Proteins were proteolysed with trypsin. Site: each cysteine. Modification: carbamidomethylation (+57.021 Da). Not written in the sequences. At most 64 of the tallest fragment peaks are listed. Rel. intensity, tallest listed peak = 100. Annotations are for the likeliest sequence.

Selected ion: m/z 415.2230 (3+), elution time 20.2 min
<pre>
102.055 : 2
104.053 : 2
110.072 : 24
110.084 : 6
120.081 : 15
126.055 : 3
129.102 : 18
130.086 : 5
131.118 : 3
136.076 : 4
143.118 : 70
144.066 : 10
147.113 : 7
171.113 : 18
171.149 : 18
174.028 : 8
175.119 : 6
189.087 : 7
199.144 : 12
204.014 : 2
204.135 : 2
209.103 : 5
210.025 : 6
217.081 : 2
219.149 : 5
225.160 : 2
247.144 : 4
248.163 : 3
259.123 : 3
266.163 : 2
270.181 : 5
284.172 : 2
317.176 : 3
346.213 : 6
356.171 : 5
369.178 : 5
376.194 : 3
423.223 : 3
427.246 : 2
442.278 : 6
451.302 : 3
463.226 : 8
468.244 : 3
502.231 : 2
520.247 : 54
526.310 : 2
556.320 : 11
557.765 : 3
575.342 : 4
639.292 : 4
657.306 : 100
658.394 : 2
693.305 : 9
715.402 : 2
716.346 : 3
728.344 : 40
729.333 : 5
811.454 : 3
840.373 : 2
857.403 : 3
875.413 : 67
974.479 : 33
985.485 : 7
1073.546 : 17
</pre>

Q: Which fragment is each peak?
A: y1 +R 175.119, y4 +GSG 376.194, y5 +S 463.226, y6 +G 520.247, y7 +H 657.306, y8 +A 728.344, y9 +F 875.413, y10 +V 974.479, y11 +V 1073.546, b2 +GI 171.113, b3 +V 270.181, y7-H2O 639.292, y9-H2O 857.403, a2 143.118, VV-CO internal 171.149, VV internal 199.144, AH internal 209.103, VF-CO internal 219.149, VF internal 247.144, VVF internal 346.213, FAH internal 356.171, imm. H 110.072, imm. F 120.081

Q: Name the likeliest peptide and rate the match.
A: GIVVFAHGSGSGR
Estimated probability: 0.99

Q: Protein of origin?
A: Phosphoribosyltransferase (ACA1_155760, L8H1J0), residues 27 to 39.

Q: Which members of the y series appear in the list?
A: y1, y4, y5, y6, y7, y8, y9, y10 and y11.